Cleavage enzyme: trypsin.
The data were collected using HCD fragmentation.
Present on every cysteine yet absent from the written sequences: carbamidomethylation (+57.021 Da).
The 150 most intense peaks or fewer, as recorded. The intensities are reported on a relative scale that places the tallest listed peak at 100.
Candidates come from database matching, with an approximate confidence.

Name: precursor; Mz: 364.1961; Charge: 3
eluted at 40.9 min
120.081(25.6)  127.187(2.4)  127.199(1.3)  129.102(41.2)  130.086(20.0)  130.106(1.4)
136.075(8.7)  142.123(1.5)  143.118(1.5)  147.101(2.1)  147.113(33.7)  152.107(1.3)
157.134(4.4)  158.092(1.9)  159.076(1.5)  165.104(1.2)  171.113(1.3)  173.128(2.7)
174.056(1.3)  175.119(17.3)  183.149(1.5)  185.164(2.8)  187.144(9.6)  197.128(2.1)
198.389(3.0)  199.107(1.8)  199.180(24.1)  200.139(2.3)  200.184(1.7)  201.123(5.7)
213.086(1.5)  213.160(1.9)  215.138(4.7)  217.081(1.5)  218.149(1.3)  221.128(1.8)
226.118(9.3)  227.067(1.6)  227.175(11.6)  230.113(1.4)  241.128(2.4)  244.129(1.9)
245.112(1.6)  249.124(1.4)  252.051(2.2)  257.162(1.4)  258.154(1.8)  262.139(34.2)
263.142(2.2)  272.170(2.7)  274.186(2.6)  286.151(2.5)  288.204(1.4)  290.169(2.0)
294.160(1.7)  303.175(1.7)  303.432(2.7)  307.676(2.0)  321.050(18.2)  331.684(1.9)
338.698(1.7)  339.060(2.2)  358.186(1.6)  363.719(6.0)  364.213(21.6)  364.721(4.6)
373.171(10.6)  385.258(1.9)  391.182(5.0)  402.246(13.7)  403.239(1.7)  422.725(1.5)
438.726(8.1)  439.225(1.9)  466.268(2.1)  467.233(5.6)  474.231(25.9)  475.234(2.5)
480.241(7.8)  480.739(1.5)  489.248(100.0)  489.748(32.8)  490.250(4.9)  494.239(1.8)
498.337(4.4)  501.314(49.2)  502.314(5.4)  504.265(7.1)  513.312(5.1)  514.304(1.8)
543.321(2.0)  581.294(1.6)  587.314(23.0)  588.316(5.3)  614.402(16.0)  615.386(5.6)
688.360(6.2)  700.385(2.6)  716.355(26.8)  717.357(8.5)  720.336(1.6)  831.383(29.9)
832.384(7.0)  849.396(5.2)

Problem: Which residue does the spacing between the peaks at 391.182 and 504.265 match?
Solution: Measured gap 113.083 versus residue mass 113.084: a match to leucine or isoleucine (L/I).

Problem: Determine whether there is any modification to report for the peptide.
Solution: No modification to report.

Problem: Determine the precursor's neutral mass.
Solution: 1089.566 Da, where the mass equals 3 times (m/z − 1.00728).

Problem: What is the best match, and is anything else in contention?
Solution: ITRTDIEDK, firm, 99%

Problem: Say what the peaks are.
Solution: y(1) = 147.113 | y(2) = 262.139 | y(3) = 391.182 | y(4) = 504.265 | y(6) = 720.336 | y(7)^2+ = 438.726 | y(8)^2+ = 489.248 | b(2) = 215.138 | b(5) = 587.314 | b(5)^2+ = 294.160 | y(1)-H2O = 129.102 | y(1)-NH3 = 130.086 | y(2)-H2O = 244.129 | y(2)-NH3 = 245.112 | y(3)-H2O = 373.171 | y(8)-H2O^2+ = 480.241 | b(2)-H2O = 197.128 | a(2) = 187.144 | int(TRTD) = 474.231 | y(1)-H2O M+1 = 130.106 | y(2) M+1 = 263.142 | y(7)^2+ M+1 = 439.225 | int(TRTD) M+1 = 475.234 | y(8)-H2O^2+ M+1 = 480.739 | y(8)^2+ M+1 = 489.748 | y(8)^2+ M+2 = 490.250 | b(5) M+1 = 588.316

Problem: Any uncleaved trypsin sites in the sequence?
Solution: The chain stayed uncut after R3, which makes 1.

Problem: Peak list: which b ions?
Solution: b2 and b5.

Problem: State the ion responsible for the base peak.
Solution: What appears at m/z 489.248 is y(8)^2+, namely the last 8 residues (TRTDIEDK), charge 2+.